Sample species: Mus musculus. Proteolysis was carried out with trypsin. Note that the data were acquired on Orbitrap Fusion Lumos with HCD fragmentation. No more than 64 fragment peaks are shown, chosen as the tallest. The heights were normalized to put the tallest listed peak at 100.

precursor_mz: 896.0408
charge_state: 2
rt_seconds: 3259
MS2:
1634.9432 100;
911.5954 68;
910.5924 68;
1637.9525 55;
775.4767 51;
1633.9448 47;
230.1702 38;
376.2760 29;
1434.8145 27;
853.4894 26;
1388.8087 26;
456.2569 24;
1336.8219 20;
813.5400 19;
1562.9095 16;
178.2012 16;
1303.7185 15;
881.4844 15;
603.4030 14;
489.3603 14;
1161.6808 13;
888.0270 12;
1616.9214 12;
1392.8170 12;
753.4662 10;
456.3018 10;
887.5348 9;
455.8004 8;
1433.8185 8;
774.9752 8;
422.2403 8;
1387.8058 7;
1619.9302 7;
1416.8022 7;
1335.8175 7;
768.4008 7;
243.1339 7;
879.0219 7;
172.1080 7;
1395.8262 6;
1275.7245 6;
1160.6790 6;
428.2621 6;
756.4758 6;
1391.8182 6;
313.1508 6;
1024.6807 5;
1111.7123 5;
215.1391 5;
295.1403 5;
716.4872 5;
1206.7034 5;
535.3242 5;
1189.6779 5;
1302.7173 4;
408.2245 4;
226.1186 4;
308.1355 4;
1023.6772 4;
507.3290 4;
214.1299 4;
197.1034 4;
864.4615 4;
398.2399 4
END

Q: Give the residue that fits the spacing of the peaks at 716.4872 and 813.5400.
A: Gap of 97.0528 observed, consistent with residue mass 97.0528 for proline (P).

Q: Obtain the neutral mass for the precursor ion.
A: 1790.067 Da, found by subtracting 1.00728 from the m/z and multiplying the difference by 2.

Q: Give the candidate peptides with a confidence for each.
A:
#1 IEGRPGASLPPLNLK[+229.1629]	99%

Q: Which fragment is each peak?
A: 215.14 (a2) | 226.12 (PGA internal) | 230.17 (cleaved tag) | 243.13 (b2) | 313.15 (PGAS internal) | 376.28 (y1) | 422.24 (PPLN internal) | 428.26 (a4) | 456.26 (b4) | 489.36 (y2) | 535.32 (PPLNL internal) | 603.40 (y3) | 716.49 (y4) | 768.40 (b8) | 774.98 (y13++) | 813.54 (y5) | 853.49 (a9) | 864.46 (b9-NH3) | 881.48 (b9) | 910.59 (y6) | 911.60 (y6 13C) | 1023.68 (y7) | 1024.68 (y7 13C) | 1302.72 (b13) | 1335.82 (y11)

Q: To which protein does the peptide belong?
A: Pyruvate carboxylase, mitochondrial (Pc, Q05920), residues 974 to 988 (not unique: other genes encoding it, 1).